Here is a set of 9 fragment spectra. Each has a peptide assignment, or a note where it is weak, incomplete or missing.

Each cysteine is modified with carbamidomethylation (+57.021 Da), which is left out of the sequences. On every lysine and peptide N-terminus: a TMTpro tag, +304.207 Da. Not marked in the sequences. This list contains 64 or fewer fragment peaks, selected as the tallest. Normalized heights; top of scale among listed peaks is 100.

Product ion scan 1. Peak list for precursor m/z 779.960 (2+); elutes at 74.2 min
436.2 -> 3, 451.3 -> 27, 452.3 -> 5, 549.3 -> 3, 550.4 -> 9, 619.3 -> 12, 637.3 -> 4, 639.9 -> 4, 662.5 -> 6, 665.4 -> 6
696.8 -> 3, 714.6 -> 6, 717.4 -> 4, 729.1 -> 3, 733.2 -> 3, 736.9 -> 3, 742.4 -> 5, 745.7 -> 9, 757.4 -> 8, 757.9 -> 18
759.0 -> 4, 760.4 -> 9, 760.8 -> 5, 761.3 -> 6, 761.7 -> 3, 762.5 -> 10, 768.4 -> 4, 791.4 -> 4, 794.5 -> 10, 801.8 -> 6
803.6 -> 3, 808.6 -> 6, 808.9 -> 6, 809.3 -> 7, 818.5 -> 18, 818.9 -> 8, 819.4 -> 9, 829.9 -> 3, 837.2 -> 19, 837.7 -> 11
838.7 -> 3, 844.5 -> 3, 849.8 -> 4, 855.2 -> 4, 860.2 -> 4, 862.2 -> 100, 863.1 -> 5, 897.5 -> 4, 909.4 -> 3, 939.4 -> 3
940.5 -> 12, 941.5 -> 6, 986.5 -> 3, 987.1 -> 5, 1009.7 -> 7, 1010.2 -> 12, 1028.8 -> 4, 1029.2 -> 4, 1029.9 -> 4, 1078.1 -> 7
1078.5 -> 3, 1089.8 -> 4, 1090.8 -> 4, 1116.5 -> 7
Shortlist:
1) MLIYDPAK | 40%
Peak annotations: 451.3 y1, 619.3 y3, 897.5 y5, 436.2 b1, 549.3 b2, 662.5 b3, 940.5 b5, 717.4 y4-17, 452.3 y1 isotope, 941.5 b5 isotope

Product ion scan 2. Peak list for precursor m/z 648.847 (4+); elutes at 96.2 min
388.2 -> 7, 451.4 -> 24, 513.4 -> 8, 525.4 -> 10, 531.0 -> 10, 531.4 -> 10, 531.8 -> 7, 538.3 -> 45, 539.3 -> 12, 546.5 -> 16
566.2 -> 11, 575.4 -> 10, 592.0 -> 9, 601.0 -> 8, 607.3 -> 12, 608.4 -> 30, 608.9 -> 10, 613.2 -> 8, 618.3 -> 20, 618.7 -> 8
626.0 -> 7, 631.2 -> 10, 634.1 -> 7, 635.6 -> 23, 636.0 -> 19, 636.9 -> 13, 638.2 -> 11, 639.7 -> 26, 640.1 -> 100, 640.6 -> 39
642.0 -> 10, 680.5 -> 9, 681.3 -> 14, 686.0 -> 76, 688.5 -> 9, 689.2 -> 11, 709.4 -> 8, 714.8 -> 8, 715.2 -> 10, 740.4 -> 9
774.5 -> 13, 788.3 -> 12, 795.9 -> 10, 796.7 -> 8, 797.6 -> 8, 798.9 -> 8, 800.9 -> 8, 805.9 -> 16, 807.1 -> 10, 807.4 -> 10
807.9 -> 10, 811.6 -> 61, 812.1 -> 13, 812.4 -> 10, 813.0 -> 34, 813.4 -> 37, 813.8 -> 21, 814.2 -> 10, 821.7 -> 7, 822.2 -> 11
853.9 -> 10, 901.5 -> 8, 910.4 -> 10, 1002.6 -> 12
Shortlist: no peptide assigned

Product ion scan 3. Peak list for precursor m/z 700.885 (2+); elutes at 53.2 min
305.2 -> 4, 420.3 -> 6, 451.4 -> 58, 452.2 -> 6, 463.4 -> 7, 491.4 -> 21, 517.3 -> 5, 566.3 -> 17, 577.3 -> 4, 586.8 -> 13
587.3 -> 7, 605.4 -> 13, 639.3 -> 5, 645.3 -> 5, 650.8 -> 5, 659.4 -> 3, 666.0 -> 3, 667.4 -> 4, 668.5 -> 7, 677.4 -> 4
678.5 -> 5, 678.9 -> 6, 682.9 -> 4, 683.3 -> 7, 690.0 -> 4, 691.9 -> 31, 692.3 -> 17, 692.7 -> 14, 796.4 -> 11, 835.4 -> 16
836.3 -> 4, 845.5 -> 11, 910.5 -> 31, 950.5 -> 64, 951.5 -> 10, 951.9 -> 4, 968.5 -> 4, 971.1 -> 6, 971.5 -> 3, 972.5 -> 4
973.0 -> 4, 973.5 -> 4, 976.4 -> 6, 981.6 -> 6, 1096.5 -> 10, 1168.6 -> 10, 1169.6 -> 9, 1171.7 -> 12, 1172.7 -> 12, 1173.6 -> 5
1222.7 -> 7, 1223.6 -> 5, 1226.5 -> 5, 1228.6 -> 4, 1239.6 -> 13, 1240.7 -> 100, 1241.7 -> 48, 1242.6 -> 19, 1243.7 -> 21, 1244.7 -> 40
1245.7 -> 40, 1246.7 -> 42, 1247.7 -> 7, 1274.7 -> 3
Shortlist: none found

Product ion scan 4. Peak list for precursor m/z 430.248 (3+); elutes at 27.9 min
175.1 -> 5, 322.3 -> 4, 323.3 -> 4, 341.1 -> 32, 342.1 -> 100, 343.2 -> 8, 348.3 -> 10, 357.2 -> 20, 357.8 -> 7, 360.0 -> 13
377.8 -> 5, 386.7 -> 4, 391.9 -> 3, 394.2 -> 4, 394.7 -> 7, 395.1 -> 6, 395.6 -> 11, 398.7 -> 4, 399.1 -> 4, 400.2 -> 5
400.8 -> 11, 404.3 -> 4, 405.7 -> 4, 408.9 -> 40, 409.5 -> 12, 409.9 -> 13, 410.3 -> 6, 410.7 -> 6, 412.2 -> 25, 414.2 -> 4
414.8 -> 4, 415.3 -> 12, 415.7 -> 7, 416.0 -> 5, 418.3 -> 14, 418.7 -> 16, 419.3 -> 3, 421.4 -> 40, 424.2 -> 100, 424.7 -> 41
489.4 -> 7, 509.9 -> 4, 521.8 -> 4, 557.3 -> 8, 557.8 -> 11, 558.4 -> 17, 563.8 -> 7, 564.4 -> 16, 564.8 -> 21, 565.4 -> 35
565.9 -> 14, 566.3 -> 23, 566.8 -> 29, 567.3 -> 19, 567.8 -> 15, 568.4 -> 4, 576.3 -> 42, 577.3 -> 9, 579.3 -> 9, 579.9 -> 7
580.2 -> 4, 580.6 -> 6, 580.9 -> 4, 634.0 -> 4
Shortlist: not identified

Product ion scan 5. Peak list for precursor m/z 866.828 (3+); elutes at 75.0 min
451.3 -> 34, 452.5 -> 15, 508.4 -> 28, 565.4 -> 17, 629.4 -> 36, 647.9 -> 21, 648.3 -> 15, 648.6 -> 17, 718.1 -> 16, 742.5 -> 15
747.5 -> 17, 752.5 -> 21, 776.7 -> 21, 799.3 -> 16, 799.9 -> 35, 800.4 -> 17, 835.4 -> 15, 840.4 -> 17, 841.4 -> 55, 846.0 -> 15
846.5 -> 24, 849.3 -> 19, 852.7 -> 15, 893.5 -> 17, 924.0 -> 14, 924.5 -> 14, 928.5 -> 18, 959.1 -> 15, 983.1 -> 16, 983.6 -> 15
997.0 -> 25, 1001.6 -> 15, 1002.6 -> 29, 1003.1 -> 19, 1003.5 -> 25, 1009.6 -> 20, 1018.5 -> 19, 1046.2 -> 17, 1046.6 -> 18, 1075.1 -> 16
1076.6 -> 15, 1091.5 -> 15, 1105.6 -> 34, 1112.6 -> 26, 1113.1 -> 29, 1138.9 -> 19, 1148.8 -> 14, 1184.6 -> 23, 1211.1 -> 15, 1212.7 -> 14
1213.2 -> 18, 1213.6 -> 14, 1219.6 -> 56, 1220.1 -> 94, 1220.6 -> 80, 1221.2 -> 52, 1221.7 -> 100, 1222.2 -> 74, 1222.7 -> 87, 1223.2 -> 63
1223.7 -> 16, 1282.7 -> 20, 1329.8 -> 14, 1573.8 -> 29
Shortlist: no reliable match

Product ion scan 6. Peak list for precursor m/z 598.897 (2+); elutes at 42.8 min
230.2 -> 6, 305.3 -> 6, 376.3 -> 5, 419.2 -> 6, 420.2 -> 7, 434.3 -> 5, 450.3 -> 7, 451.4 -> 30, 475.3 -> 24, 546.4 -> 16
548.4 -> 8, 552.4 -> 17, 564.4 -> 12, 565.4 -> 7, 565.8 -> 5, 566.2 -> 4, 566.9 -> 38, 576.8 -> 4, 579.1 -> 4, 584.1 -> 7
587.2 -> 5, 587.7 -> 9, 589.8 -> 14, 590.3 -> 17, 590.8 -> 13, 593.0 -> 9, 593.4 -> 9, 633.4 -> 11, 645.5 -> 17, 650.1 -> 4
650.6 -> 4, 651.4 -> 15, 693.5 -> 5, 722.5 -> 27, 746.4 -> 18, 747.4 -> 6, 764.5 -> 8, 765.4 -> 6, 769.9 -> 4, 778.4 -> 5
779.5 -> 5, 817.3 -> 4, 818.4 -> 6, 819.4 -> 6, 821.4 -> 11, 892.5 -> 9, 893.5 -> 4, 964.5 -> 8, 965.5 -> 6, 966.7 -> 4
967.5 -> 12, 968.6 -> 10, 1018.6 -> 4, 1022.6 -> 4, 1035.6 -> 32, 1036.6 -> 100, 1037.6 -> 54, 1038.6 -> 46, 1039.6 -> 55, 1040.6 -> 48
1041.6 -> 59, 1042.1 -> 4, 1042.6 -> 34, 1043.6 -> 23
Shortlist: no reliable match

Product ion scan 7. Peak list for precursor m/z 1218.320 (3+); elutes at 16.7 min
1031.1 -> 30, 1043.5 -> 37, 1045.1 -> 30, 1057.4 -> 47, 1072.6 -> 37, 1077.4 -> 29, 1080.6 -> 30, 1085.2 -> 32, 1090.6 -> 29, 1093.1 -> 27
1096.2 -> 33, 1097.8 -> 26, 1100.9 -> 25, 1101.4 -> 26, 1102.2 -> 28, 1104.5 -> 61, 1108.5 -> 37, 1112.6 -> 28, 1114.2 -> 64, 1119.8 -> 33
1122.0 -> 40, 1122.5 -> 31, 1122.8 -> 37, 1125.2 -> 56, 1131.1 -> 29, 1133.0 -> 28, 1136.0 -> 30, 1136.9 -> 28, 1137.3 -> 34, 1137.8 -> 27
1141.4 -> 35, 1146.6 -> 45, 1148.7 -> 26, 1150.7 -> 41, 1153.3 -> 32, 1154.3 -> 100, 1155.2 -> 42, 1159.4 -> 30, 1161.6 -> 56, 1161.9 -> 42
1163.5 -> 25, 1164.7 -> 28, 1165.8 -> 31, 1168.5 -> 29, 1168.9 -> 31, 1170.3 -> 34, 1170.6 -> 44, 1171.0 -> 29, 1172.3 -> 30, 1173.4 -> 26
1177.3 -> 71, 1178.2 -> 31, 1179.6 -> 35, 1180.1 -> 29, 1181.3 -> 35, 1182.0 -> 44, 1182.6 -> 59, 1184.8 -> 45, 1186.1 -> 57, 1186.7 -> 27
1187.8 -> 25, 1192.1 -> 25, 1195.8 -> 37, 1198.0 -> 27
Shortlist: none found

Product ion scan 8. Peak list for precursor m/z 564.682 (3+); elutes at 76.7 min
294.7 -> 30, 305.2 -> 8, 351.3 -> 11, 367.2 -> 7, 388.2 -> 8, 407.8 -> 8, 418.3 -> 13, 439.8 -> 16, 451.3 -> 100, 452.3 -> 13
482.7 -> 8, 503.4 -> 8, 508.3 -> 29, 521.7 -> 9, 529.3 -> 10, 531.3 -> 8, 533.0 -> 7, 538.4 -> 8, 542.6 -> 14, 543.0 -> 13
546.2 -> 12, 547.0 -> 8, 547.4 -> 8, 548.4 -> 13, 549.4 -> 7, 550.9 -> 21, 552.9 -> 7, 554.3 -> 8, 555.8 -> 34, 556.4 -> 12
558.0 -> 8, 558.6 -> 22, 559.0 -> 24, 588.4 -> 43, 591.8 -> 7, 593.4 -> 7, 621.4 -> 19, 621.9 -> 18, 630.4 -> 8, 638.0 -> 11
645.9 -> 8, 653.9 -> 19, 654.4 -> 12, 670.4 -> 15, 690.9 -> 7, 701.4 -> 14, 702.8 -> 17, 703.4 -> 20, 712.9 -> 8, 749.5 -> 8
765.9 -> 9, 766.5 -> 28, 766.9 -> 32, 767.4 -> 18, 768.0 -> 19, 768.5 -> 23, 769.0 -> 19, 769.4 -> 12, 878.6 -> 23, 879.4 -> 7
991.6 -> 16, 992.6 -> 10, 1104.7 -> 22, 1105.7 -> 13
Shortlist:
1) LPSFELLHK | 95%
Peak annotations: 451.3 y1, 588.4 y2, 294.7 y2^2, 701.4 y3, 351.3 y3^2, 407.8 y4^2, 638.0 y8^2, 418.3 b1, 749.5 b4, 878.6 b5, 439.8 b5^2, 991.6 b6, 1104.7 b7, 552.9 b7^2, 621.4 b8^2, 452.3 y1 isotope, 879.4 b5 isotope, 992.6 b6 isotope, 1105.7 b7 isotope

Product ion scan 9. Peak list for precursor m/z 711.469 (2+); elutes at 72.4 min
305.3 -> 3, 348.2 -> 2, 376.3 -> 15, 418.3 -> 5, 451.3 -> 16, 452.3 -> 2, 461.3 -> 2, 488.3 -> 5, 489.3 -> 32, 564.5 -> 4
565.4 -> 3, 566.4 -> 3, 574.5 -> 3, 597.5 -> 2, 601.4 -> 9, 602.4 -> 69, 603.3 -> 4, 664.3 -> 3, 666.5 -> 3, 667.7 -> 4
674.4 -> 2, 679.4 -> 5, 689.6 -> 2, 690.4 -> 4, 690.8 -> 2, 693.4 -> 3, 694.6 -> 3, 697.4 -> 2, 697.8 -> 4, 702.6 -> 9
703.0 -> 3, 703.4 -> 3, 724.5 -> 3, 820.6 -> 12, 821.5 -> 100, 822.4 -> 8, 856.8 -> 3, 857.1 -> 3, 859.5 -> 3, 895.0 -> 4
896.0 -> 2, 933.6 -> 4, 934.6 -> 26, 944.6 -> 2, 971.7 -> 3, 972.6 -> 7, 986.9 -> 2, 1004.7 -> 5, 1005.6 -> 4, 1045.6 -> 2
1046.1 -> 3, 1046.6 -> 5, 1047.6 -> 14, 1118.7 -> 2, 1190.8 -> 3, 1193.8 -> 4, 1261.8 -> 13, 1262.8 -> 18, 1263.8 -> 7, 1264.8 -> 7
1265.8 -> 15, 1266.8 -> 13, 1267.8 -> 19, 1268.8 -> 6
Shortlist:
1) ALLGQALK | 50%
Peak annotations: 451.3 y1, 564.5 y2, 820.6 y5, 933.6 y6, 1046.6 y7, 376.3 b1, 489.3 b2, 602.4 b3, 971.7 b7, 348.2 a1, 461.3 a2, 574.5 a3, 702.6 prec-18^2, 452.3 y1 isotope, 603.3 b3 isotope

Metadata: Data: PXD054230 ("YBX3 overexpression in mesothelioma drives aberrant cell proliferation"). Sample source (organism): Homo sapiens. Sample conditions: material: cultured cells; mixed conditions: mesothelioma patient-derived cell lines 7T, 8T, 13T and healthy primary control cells. The peptides result from digestion with trypsin. Setup: Orbitrap Fusion Lumos, CID. Fragment m/z values are accurate only to about 0.5.